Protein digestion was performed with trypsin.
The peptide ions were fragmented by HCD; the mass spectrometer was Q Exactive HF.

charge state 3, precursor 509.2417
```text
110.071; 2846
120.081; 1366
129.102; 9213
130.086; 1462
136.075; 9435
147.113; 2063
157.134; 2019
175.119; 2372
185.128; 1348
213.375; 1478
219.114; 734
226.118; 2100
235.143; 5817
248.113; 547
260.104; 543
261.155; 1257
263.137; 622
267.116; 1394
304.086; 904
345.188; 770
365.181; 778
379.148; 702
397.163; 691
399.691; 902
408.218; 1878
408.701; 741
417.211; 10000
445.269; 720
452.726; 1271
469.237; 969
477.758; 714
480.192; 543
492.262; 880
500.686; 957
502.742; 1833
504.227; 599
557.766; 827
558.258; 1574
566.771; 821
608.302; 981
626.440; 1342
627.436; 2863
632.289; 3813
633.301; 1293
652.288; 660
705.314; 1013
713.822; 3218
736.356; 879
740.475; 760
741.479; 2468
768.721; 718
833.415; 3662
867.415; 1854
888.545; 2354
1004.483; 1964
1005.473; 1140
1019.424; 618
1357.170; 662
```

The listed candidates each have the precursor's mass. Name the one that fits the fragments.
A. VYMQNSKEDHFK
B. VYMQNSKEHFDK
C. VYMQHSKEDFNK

Choice C, VYMQHSKEDFNK. b and y ion matches: 7 for A, 7 for B and 11 for C.

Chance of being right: 99%
Labelled peaks:
136.075: Y immonium
129.102: y1-H2O
235.143: a2
632.289: y10²⁺
713.822: y11²⁺
110.071: H immonium
147.113: y1
1004.483: y8
408.218: y3
867.415: y7
502.742: y8²⁺
558.258: y9-NH3²⁺
130.086: y1-NH3
120.081: F immonium
261.155: y2
705.314: y11-NH3²⁺
557.766: y9-H2O²⁺
566.771: y9²⁺
397.163: internal-MQH
652.288: y5
263.137: b2
504.227: b4-H2O
260.104: internal-MQ